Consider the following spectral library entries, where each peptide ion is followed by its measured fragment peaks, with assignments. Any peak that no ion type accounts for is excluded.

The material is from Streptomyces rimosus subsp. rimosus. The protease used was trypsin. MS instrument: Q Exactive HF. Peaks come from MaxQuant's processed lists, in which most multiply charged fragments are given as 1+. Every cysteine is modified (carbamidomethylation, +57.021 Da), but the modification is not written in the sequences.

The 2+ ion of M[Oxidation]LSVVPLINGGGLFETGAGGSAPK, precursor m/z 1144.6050
[
183.1496 ... 4 <PL-CO internal>
187.1078 ... 2 <SV internal>
197.1292 ... 4 <b2-CH4SO>
211.1447 ... 5 <PL internal>
233.1324 ... 12 <a2>
244.1664 ... 5 <y2>
261.1275 ... 27 <b2>
286.1760 ... 2 <SVV internal>
324.2282 ... 2 <PLI internal>
330.1491 ... 12 <b3-H2O>
348.1591 ... 8 <b3>
419.2335 ... 3 <a4>
429.2177 ... 29 <b4-H2O>
447.2272 ... 10 <b4>
482.2988 ... 6 <b5-CH4SO>
516.2818 ... 4 <y6>
518.3032 ... 5 <a5>
528.2887 ... 4 <b5-H2O>
546.2979 ... 7 <b5>
644.3386 ... 6 <y8>
745.3876 ... 8 <y9>
874.4330 ... 7 <y10>
1021.4952 ... 8 <y11>
1134.5796 ... 4 <y12>
1136.6171 ... 2 <b12-H2O>
1191.6017 ... 4 <y13>
1248.6221 ... 6 <y14>
1305.6508 ... 14 <y15>
1402.6772 ... 3 <y16-NH3>
1419.6890 ... 21 <y16>
1532.7732 ... 8 <y17>
1645.8434 ... 3 <y18>
1724.8993 ... 13 <y19-H2O>
1742.9127 ... 100 <y19>
1841.9784 ... 9 <y20>
]
Confidence in the match: 99%